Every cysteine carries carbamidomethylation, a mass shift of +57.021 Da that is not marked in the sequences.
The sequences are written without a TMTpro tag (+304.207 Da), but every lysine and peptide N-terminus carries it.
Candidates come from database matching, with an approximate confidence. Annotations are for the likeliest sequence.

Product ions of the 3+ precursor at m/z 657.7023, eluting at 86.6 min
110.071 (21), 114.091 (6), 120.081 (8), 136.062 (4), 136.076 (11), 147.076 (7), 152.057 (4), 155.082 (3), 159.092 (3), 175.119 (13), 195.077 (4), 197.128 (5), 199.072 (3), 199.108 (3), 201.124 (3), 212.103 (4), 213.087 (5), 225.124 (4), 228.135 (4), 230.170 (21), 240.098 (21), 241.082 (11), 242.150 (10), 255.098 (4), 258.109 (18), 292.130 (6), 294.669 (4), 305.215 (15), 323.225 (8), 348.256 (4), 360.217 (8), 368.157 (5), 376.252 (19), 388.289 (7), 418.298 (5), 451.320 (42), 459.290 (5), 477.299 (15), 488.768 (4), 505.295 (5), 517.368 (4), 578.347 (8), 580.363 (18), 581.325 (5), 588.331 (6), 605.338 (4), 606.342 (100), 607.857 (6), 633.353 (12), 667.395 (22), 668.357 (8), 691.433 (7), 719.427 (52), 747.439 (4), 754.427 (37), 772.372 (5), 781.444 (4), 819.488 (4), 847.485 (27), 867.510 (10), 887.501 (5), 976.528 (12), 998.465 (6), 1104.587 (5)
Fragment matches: int LS at 201.124; int QE-H2O at 240.098; int LQ at 242.150; int QE at 258.109; cleaved tag at 305.215; a1 at 348.256; b1 at 376.252; y1 at 451.320; b2-H2O at 459.290; b2 at 477.299; a3 at 578.347; y2 at 580.363; b3-H2O at 588.331; b3 at 606.342; y3 at 667.395; a4 at 691.433; b4 at 719.427; y4 at 754.427; a5 at 819.488; b5 at 847.485; y5 at 867.510; b6 at 976.528; b7 at 1104.587
Plausible peptides:
  ATELQEQLSSEK 0.99
Modifications: only the fixed ones
Molecular formula: C72[13C]14H145N17[15N]4O30
Monoisotopic mass: 1970.0817 Da
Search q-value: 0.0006
From protein: A-kinase anchor protein 9 (AKAP9, Q99996)
Neutral mass: 1970.085 Da

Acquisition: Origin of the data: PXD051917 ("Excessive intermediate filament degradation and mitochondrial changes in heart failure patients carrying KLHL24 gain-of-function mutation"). Taxon: Homo sapiens. Protein digestion was performed with trypsin. MS2 spectra: HCD, acquired on Orbitrap Exploris 480.